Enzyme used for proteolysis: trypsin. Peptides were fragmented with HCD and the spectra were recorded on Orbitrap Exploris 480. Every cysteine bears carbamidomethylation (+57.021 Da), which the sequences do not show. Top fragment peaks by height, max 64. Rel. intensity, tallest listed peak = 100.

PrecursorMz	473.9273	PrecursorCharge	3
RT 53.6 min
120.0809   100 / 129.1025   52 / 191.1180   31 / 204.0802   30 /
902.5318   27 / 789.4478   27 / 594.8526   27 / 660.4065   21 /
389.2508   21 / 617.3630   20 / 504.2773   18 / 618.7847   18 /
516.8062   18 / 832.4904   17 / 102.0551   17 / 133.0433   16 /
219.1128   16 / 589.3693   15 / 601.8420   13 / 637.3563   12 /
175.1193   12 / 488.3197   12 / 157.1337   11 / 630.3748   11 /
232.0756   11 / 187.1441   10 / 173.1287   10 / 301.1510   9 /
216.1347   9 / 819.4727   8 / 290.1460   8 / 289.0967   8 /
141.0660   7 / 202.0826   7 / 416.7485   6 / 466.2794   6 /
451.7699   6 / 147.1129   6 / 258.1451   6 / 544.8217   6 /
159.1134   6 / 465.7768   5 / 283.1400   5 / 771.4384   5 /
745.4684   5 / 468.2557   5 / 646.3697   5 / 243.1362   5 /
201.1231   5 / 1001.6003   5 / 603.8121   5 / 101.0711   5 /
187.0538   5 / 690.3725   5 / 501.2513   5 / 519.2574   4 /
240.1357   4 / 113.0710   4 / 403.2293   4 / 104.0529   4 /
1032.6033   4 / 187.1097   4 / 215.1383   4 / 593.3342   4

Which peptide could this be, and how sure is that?
CAGVTVSKLTLN[Deamidated]R, probability 99%

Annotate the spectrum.
y1 175.1193
y2 290.1460
y3 403.2293
y4 504.2773
y5 617.3630
y7 832.4904
y7++ 416.7485
y8++ 466.2794
y9 1032.6033
y9++ 516.8062
y11++ 594.8526
y12++ 630.3748
b2 232.0756
b3 289.0967
a1 133.0433
a2 204.0802
precursor-NH3+++ 468.2557
internal-GVT-H2O 240.1357
internal-GVT 258.1451

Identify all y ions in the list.
y1, y2, y3, y4, y5, y7, y8, y9, y11 and y12.

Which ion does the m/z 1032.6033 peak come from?
That's y9 at m/z 1032.6033, in other words the last 9 residues (TVSKLTLNR), charge 1+.

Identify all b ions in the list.
b2 and b3.